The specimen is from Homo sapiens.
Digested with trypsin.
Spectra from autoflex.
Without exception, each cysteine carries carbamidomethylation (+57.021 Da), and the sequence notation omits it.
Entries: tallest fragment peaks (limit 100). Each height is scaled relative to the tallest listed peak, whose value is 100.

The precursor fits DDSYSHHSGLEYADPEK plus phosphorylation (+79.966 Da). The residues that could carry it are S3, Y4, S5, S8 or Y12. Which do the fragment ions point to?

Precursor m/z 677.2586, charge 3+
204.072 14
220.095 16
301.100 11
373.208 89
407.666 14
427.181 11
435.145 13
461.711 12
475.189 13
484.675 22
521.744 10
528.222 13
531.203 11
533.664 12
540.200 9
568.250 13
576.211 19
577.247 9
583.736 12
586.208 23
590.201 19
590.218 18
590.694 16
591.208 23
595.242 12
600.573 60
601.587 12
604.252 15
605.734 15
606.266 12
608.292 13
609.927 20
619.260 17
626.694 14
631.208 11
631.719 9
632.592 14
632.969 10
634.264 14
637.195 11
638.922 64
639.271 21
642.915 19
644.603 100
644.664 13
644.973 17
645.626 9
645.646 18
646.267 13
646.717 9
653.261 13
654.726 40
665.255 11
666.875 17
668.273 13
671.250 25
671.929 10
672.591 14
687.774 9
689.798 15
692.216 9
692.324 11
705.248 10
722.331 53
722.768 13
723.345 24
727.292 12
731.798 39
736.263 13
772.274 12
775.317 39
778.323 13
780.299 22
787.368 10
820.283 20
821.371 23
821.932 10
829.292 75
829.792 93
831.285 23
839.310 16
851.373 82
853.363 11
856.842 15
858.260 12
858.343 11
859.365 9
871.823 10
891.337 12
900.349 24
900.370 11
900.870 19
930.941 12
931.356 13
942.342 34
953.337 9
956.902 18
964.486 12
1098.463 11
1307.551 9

With the modification on S8 there is a fit to b6 at 705.248 and y12^2+ at 731.798; with it on S5 there is not. Compatible with b6 at 705.248, y12^2+ at 731.798 and y13^2+ at 775.317: S8. Not compatible: Y4. There is a fit between b11^2+ at 654.726, y6 at 722.331 and y7 at 851.373 and S8, and none between b11^2+ at 654.726, y6 at 722.331 and y7 at 851.373 and Y12. The modification resides on S8; written in full, DDSYSHHS[Phospho]GLEYADPEK.

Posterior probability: 0.98
Peak assignments: y3 +PEK 373.208, y6 +YAD 722.331, y7 +E 851.373, y12^2+ 731.798, y13^2+ +S 775.317, y14^2+ +Y 856.842, y15^2+ +S 900.370, y16^3+ +D 638.922, b6 705.248, b9^2+ +HS[Phospho]G 533.664, b10^2+ +L 590.201, b11^2+ +E 654.726, b12^2+ +Y 736.263, b14^2+ +AD 829.292, b16^2+ +PE 942.342, y11-H2O 1307.551, b9-H3PO4^2+ 484.675, b11-H3PO4^2+ 605.734, b14-H3PO4^2+ 780.299, b14-H2O^2+ 820.283, prec-H3PO4^3+ 644.603, prec-H2O^3+ 671.250, int(SYSH) 475.189, b14^2+ 13C 829.792, y15^2+ 13C 900.870